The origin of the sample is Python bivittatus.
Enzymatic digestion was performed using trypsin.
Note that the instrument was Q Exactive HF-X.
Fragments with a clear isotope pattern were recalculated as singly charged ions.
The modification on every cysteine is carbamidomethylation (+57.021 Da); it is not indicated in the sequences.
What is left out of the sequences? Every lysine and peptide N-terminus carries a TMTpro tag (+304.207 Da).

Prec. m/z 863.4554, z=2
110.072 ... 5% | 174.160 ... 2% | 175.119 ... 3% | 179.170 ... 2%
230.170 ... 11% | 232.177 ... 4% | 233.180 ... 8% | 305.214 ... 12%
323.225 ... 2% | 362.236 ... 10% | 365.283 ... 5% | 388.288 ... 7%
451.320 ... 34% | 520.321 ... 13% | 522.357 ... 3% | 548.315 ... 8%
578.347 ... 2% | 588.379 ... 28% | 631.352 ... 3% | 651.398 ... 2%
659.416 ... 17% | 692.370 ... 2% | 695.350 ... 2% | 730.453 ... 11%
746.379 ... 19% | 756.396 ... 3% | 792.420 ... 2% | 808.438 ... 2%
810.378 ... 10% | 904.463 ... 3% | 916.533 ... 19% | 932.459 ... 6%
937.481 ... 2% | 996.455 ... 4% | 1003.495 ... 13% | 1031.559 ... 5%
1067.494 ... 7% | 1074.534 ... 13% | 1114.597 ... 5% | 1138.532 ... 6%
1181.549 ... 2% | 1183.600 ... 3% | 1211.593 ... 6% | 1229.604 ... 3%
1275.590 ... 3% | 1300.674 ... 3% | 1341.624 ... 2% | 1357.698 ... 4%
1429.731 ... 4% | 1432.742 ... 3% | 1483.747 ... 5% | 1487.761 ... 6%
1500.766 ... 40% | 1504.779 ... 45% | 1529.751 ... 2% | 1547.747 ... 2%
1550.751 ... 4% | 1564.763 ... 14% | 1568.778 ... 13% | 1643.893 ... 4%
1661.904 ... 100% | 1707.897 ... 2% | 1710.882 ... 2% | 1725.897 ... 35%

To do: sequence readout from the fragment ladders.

The precursor's neutral mass is 1724.896 Da, given m/z 863.4554 and charge 2+.

y series, reading in from the C-terminus, initial value water plus a proton (19.018):
y1 451.320: +432.302 = K(+304.21)
y2 588.379: +137.059 = H
y3 659.416: +71.037 = A
y4 730.453: +71.037 = A
y5 916.533: +186.080 = W
y6 1031.559: +115.026 = D
Last y ion to MH+: 694.34 = a gap of unknown composition

b series, N-terminal end first, starting from the mass of a proton (1.007):
b1 362.236: +361.229 = G with the terminal +304.21
b2 548.315: +186.079 = W
b3 695.350: +147.035 = M(+15.99)
b4 810.378: +115.028 = D
b5 996.455: +186.077 = W
b6 1067.494: +71.039 = A
b7 1138.532: +71.038 = A
b8 1275.590: +137.058 = H
Remainder from the last b ion to MH+ minus water: 432.30 = K(+304.21)

Result: GWM[Oxidation]DWAAHK, 1724.895 Da (calculated).

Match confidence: confident
Fragment matches: y(1) 451.320; y(2) 588.379; y(3) 659.416; y(4) 730.453; y(5) 916.533; y(6) 1031.559; b(1) 362.236; b(2) 548.315; b(3) 695.350; b(4) 810.378; b(5) 996.455; b(6) 1067.494; b(7) 1138.532; b(8) 1275.590; y(7)-CH4SO 1114.597; y(8)-CH4SO 1300.674; b(3)-CH4SO 631.352; b(4)-CH4SO 746.379; b(5)-CH4SO 932.459; b(6)-CH4SO 1003.495; b(7)-CH4SO 1074.534; b(8)-CH4SO 1211.593; a(2) 520.321; precursor 1725.897; imm(H) 110.072; cleaved tag 305.214